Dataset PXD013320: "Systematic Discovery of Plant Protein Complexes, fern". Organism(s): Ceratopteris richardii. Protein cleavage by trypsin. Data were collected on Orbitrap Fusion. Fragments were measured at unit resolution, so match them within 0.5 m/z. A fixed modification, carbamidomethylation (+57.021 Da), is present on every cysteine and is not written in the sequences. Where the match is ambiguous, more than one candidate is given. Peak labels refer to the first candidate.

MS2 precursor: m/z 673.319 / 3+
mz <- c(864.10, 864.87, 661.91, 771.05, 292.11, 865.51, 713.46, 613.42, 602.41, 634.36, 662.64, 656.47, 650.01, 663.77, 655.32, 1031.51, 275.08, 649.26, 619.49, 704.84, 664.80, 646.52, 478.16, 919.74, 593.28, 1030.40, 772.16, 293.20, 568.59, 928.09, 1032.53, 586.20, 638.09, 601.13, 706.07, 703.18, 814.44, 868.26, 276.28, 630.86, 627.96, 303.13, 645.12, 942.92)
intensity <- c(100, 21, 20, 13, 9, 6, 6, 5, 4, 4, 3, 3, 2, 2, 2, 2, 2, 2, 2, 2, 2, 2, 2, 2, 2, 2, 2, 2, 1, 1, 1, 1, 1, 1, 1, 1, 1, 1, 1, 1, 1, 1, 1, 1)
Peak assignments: 649.26 y10 2+; 713.46 y11 2+; 771.05 y12 2+; 864.10 y13 2+; 292.11 b2; 656.47 y5-H2O; 275.08 b2-NH3
Likeliest peptide: YQWDQGYFQQEIEKR
ID confidence: 90%
Mods: none; Chemical formula: C92H128N24O28; Theoretical neutral mass: 2016.9330 Da; Cleavages seen: 4 of 14; Order taken from the database: Y1-Q2, G6-R15